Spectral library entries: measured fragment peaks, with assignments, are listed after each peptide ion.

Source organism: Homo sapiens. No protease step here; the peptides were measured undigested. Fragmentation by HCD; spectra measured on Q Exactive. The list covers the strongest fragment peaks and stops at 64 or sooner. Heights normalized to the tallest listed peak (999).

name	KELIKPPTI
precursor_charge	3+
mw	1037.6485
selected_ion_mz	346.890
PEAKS
72.082  36
74.061  40 Imm-T
81.070  26
84.081  298 Imm-K-NH3
86.097  999 Imm-L/I
89.060  31
101.108  27 a1
102.092  53
104.071  26
120.081  34
122.081  30
123.117  108
129.102  344
132.102  337 y1
140.143  34
143.094  103
147.102  25
189.087  29
190.460  23
193.139  86
202.107  93
212.139  23
215.138  26 y2-H2O
223.821  38
233.150  31 y2
240.134  64 b2-H2O
241.117  38 b2-NH3
258.144  33 b2
271.178  163
278.149  35 PPT-H2O internal
282.181  41
284.187  25
284.685  37
287.857  26
296.159  31 PPT internal
309.708  51
309.958  28
318.216  24
335.205  36
353.218  33 b3-H2O
354.202  33 b3-NH3
355.234  137 b6^2
371.228  81 b3
379.234  45
384.734  31
385.236  33
396.261  25
396.754  23
403.760  35 b7^2
406.248  33
409.243  26 y4-H2O
424.255  47 KPPT internal
427.257  49 y4
434.780  25
435.284  27
440.287  50
445.280  84 b8-H2O^2
454.285  75 b8^2
456.320  23 a4
463.747  52
484.315  48 b4
537.341  32 y5-H2O
555.348  32 y5
794.482  32
Posterior probability: 0.99

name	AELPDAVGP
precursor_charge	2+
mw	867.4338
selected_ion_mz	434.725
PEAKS
70.066  305 Imm-P
72.081  516 Imm-V
74.061  47
84.045  79 Imm-E-H2O
84.081  137
86.097  999 Imm-L/I
87.045  43
89.060  102
98.985  50
102.055  133 Imm-E
102.092  103
104.071  193
110.072  77
116.071  329 y1
120.081  242
122.081  130
123.117  207
129.102  176
132.102  150
133.086  93
136.076  62
141.066  108
143.094  43
155.081  40 y2-H2O
159.076  185
166.086  89
169.097  43
173.092  578 y2
184.133  59
187.071  155
199.181  40
201.087  183 b2
201.123  166
202.107  203
215.139  41
226.155  37
229.118  208
251.150  38
277.117  41
283.175  44
284.124  118 PDA internal
284.185  87
284.683  506
300.156  55
327.721  55
334.727  253
342.178  58
345.202  73
355.197  58
371.745  41
383.186  66
384.735  374
421.279  83
424.746  47
425.249  85
455.262  43
470.333  37
485.286  42
521.291  40
567.386  133
585.375  67
597.287  40 b6
638.422  53
685.390  61
Posterior probability: 0.85
Close rivals: SALPPTEGP	0.05